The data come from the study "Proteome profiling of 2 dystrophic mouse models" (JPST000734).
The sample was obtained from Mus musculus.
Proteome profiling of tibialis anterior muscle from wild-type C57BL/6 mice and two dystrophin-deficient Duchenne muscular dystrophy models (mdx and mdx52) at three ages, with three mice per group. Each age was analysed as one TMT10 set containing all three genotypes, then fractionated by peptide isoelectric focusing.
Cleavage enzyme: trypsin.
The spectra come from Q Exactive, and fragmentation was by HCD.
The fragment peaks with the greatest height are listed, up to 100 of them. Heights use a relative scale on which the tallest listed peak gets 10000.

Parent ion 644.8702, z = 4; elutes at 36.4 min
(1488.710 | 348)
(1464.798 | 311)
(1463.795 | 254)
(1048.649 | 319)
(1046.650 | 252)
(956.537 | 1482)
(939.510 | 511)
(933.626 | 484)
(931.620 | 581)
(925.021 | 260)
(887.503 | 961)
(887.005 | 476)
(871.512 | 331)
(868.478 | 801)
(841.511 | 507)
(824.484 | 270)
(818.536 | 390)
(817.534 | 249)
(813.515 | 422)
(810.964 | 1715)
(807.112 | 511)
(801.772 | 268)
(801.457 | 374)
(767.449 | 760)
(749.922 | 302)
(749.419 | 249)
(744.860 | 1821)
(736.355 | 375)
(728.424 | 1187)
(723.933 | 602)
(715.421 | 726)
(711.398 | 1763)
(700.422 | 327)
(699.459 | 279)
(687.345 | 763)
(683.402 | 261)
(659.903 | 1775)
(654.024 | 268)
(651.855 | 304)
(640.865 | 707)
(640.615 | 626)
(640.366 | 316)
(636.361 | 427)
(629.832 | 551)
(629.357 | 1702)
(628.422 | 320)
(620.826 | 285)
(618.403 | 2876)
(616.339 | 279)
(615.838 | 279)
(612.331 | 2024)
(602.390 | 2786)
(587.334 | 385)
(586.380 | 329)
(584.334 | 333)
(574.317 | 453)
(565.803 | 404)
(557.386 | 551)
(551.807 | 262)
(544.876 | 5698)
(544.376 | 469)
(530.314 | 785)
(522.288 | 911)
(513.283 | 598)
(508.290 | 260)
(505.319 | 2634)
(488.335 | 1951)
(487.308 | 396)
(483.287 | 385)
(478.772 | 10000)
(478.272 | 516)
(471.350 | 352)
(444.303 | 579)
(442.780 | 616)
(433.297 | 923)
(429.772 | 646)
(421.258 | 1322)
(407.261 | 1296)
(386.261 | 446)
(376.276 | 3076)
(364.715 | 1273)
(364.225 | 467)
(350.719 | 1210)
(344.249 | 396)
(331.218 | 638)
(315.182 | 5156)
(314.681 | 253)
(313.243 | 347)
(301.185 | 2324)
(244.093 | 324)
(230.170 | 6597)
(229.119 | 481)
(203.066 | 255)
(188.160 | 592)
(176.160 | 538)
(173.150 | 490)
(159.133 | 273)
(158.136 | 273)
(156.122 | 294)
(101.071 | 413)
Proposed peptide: (tmt)-RGGEVLDSSQDDIK(tmt)LEK(tmt)
Est. probability: 99%
Other contenders: none in contention
Modifications: a TMT 6/10/11-plex tag on the N-terminus, a TMT 6/10/11-plex tag on K14 and a TMT 6/10/11-plex tag on K17 | Calculated monoisotopic mass: 2575.4426 Da | Precursor error: +3.5 ppm | Matched intensity: 73% | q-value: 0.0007 | From protein: ATP-dependent clpX-like chaperone, mitochondrial (Clpx, Q9JHS4) | Precursor neutral mass: 2575.452 Da
Ions assigned: 376.276 is y1, 505.319 is y2, 618.403 is y3, 488.335 is y4++, 544.876 is y5++, 602.390 is y6++, 659.903 is y7++, 723.933 is y8++, 767.449 is y9++, 810.964 is y10++, 868.478 is y11++, 925.021 is y12++, 629.357 is b4, 315.182 is b4++, 728.424 is b5, 364.715 is b5++, 841.511 is b6, 421.258 is b6++, 956.537 is b7, 478.772 is b7++, 522.288 is b8++, 565.803 is b9++, 629.832 is b10++, 687.345 is b11++, 1488.710 is b12, 744.860 is b12++, 487.308 is y2-H2O, 715.421 is y8-NH3++, 483.287 is b3-NH3, 612.331 is b4-NH3, 711.398 is b5-NH3, 824.484 is b6-NH3, 939.510 is b7-NH3, 513.283 is b8-H2O++, 620.826 is b10-H2O++, 813.515 is a6, 640.366 is precursor-H2O++++, 640.615 is precursor-NH3++++, 203.066 is internal DS, 229.119 is internal EV, 244.093 is internal QD, 471.350 is internal IK(tmt), 586.380 is internal DIK(tmt), 699.459 is internal DIK(tmt)L, 101.071 is Imm-Q, 230.170 is intact tag, 640.865 is precursor-NH3++++ isotope